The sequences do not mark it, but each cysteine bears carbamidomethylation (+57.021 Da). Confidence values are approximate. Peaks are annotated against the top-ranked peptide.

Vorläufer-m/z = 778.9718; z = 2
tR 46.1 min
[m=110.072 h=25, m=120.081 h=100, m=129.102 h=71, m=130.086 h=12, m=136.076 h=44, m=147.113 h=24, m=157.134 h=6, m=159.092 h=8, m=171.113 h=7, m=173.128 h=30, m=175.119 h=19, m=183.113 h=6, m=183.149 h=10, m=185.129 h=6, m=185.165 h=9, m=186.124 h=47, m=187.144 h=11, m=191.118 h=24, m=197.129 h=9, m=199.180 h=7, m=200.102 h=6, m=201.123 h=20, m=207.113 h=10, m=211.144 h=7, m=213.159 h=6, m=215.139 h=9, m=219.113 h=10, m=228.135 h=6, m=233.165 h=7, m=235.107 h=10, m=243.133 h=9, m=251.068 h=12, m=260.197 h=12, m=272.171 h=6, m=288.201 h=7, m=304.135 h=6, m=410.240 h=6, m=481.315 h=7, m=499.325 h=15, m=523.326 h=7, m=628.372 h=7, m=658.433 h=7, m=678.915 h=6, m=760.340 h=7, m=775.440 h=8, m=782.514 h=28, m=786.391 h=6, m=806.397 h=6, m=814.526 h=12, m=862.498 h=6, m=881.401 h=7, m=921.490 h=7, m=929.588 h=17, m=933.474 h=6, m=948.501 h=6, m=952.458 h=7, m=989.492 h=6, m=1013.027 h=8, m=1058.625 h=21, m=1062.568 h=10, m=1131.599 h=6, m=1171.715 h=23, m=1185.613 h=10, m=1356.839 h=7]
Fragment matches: {"imm F": 120.081, "y1-H2O": 129.102, "y1-NH3": 130.086, "y1": 147.113, "a2": 173.128, "b2-H2O": 183.113, "b2": 201.123, "y2": 260.197, "int PLAQ": 410.240, "b5-H2O": 481.315, "b5": 499.325, "int PLAQL": 523.326, "b6": 628.372, "y12 2+": 678.915, "b7": 775.440, "y7": 782.514, "y8": 929.588, "y9": 1058.625, "y10": 1171.715, "y12": 1356.839}
Shortlist:
* SIGKLEFPLAQLLK, 0.99
Mods: none
Formula: C74H125N17O19
Calculated monoisotopic mass: 1555.9338 Da
Share of listed intensity explained: 48%
Cleavages seen: 7 of 13
Precursor neutral mass: 1555.929 Da
Stretches of unproven order: S1-I2, G3-K4, P8-L12

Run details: Species of origin: Pocillopora acuta. Experimental condition: material: whole larvae (pool of 10); time: planula larva. Proteins were proteolysed with trypsin. Which instrument and fragmentation? Q Exactive HF and HCD.